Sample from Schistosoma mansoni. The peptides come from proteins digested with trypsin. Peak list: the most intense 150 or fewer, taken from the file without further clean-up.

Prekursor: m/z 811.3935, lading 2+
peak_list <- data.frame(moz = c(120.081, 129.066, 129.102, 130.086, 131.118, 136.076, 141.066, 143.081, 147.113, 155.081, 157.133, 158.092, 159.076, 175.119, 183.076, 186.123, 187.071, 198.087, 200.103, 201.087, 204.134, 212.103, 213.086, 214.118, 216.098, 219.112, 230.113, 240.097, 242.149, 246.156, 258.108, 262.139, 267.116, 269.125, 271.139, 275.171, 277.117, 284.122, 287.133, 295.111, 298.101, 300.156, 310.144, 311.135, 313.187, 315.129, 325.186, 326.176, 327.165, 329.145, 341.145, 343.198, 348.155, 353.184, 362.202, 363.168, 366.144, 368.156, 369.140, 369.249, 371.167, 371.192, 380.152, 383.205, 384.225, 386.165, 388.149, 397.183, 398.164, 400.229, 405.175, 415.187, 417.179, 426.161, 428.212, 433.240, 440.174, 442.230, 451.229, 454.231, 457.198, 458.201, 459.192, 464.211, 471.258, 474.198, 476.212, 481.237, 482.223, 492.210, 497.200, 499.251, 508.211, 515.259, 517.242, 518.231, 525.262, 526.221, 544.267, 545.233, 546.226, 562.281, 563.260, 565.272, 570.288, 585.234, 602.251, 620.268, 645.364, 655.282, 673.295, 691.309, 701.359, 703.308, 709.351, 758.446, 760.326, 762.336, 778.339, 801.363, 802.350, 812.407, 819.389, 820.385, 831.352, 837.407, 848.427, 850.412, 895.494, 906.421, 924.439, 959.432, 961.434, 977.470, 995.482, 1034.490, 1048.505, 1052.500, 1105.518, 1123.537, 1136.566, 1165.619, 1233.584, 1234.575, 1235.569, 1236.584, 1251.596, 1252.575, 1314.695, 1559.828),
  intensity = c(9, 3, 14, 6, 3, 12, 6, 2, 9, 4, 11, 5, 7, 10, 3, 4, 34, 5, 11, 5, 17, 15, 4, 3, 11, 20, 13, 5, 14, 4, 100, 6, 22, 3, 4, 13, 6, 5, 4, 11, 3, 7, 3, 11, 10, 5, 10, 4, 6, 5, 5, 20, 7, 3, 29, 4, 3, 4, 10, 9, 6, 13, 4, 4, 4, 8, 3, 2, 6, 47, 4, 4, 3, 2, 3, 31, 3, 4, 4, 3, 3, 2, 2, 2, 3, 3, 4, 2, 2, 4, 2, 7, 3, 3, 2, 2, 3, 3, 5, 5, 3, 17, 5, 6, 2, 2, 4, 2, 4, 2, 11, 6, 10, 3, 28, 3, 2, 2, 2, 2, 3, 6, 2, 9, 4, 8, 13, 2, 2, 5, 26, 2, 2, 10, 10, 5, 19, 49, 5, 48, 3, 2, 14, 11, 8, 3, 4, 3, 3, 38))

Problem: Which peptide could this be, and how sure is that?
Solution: ADALQAGASQFEASAGK
Certainty: very strong, 99%

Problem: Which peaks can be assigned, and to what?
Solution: 258.108 is b3 | 1052.500 is y11 | 1123.537 is y12 | 187.071 is b2 | 433.240 is y5 | 362.202 is y4 | 709.351 is y7 | 924.439 is y9 | 343.198 is a4 | 204.134 is y2 | 562.281 is y6 | 129.102 is y1-H2O | 242.149 is internal LQ | 1233.584 is y13-H2O | 275.171 is y3 | 371.192 is b4 | 230.113 is a3 | 216.098 is internal SQ | 200.103 is internal QA | 313.187 is internal ALQ | 995.482 is y10 | 977.470 is y10-H2O | 120.081 is immonium F | 147.113 is y1 | 820.385 is y8-NH3 | 837.407 is y8 | 159.076 is a2 | 499.251 is b5 | 348.155 is internal FEA | 300.156 is internal DAL | 130.086 is y1-NH3 | 277.117 is internal FE | 1034.490 is y11-H2O | 1105.518 is y12-H2O | 544.267 is y6-H2O | 240.097 is b3-H2O | 201.087 is internal EA | 198.087 is internal SQ-H2O | 492.210 is internal SQFE | 384.225 is internal ALQA | 186.123 is y2-H2O | 287.133 is internal ASQ | 363.168 is internal SQF | 1251.596 is y13 | 476.212 is internal QFEA | 405.175 is internal QFE | 269.125 is internal ASQ-H2O | 353.184 is b4-H2O | 428.212 is internal DALQ | 129.066 is internal AG | 183.076 is internal EA-H2O | 471.258 is a5 | 481.237 is b5-H2O | 482.223 is b5-NH3 | 570.288 is b6

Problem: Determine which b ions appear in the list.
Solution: b2, b3, b4, b5 and b6.

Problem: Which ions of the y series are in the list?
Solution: y1, y2, y3, y4, y5, y6, y7, y8, y9, y10, y11, y12 and y13.

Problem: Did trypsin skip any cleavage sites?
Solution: No.

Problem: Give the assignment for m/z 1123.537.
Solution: The annotation at m/z 1123.537 is y12, which stands for the last 12 residues (AGASQFEASAGK), charge 1+.